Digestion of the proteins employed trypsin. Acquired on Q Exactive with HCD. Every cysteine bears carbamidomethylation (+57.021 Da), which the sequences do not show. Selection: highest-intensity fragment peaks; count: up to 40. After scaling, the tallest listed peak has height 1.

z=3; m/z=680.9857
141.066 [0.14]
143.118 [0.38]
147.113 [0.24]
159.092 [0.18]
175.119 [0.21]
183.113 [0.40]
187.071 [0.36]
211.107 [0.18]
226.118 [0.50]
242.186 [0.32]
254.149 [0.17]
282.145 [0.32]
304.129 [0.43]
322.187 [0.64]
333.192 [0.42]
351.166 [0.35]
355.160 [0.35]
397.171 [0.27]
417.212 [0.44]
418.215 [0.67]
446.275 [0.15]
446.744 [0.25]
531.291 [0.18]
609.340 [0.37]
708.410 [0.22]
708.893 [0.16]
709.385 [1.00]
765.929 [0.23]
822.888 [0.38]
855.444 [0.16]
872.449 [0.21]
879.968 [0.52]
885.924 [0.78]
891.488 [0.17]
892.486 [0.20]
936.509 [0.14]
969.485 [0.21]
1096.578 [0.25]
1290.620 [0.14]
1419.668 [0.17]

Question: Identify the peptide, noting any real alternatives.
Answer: [Gln->pyro-Glu]-QVADPQESAYNM[Oxidation]VYLWK - 0.99

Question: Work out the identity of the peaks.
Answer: 147.113 = y1, 159.092 = imm. W, 183.113 = a2, 211.107 = b2, 254.149 = a3, 282.145 = b3, 333.192 = y2, 355.160 = PQE internal, 397.171 = b4, 446.275 = y3, 609.340 = y4, 708.410 = y5, 822.888 = y13 2+, 855.444 = y6, 969.485 = y7, 1290.620 = y10, 1419.668 = y11

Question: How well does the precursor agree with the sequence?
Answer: Referenced to the computed m/z of 680.9839, the error is +2.6 ppm.

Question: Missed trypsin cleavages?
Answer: No missed sites.